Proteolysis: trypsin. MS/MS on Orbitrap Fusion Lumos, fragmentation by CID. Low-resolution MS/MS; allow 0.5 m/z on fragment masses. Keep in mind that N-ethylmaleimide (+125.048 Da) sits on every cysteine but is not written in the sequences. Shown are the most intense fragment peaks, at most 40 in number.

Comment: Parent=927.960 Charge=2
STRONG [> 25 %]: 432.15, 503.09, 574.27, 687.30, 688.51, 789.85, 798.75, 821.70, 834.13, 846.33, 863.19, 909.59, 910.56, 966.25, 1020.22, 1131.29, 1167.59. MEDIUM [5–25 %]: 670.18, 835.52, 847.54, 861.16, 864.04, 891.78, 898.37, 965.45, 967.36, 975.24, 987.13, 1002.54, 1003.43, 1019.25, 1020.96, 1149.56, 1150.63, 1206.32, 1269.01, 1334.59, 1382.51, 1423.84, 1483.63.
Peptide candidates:
- EEITNTFGEFLAAN[+0.9840]GLK (90%)
PTMs: deamidation on N14; Share of listed intensity explained: 53%; Bond coverage: 10 of 16; Order not shown by the fragments: N5-T6, G8-E9, N14-K17
What each peak is: 432.15 -> y4 | 503.09 -> y5 | 574.27 -> y6 | 687.30 -> y7 | 834.13 -> y8 | 1020.22 -> y10 | 1167.59 -> y11 | 1382.51 -> y13 | 1483.63 -> y14 | 798.75 -> y15++ | 688.51 -> b6 | 835.52 -> b7 | 1149.56 -> y11-H2O | 789.85 -> y15-H2O++ | 670.18 -> b6-H2O | 1334.59 -> b12-H2O